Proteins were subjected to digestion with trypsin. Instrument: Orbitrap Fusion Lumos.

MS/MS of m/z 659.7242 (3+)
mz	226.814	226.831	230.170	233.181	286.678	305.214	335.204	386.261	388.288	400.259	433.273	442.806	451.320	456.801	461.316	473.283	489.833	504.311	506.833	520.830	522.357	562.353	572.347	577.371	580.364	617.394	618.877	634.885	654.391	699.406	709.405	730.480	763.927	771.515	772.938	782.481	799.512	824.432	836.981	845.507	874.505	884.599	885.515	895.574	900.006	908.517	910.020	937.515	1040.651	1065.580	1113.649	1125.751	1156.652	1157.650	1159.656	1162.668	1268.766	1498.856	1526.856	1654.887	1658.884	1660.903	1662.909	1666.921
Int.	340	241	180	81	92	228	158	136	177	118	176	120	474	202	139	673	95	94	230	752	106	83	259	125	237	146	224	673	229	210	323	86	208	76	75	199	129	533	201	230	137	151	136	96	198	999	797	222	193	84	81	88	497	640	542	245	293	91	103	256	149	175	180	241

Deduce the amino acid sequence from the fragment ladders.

The 3+ precursor at m/z 659.7242 corresponds to a neutral mass of 1976.151 Da.

y ions in order from the C-terminus, measured from water plus a proton (19.018):
y1 451.320: +432.302 = K(+304.21)
y2 580.364: +129.044 = E
y3 709.405: +129.041 = E
y4 824.432: +115.027 = D
y5 937.515: +113.083 = L/I
y6 1065.580: +128.065 = Q
Subtract the last y ion from the whole peptide (MH+): 911.58 = unidentified residues

b series, reading in from the N-terminus, initial value a proton (1.007):
b1 461.316: +460.309 = R with the terminal +304.21
b? 799.512: +338.196 = unidentified residues
b? 1040.651: +241.139 = a gap that fits L/I + Q (order open)
b? 1268.766: +228.115 = a gap that fits D + L/I, or E + V (order open)
b? 1526.856: +258.090 = a mass that would fit E + E
Difference between MH+ less water and the last b ion: 432.29 = K(+304.21)

From b 799.512, y 1065.580 and the neutral mass: 113.07 = L/I

These steps get as far as [TMTpro]-R[gap 338.196]LQLDEEK[TMTpro], leaving the gaps open. Each L may be isoleucine.

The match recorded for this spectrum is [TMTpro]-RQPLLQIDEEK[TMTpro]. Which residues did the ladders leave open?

338.196 = QPL (calculated 338.195)
Calculated mass 1976.155 Da; observed 1976.151 Da.

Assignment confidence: very high
Peak annotations: 451.320 = y1 +K[TMTpro]; 580.364 = y2 +E; 709.405 = y3 +E; 824.432 = y4 +D; 937.515 = y5 +I; 1065.580 = y6 +Q; 461.316 = b1 +[TMTpro]-R; 799.512 = b4 +QPL; 400.259 = b4++; 456.801 = b5++ +L; 1040.651 = b6 +Q; 520.830 = b6++; 577.371 = b7++ +I; 1268.766 = b8 +D; 634.885 = b8++; 699.406 = b9++ +E; 1526.856 = b10 +E; 763.927 = b10++; 562.353 = y2-H2O; 1498.856 = y10-H2O; 572.347 = b2-NH3; 286.678 = b2-NH3++; 335.204 = b3-NH3++; 782.481 = b4-NH3; 895.574 = b5-NH3; 771.515 = a4; 305.214 = intact tag
Probable co-eluting peptide: [TMTpro]-QALIDANLR, 2+, precursor 659.39. Ions: 473.283 = y4; 504.311 = b2; 617.394 = b3; 730.480 = b4; 845.507 = b5; 885.515 = y8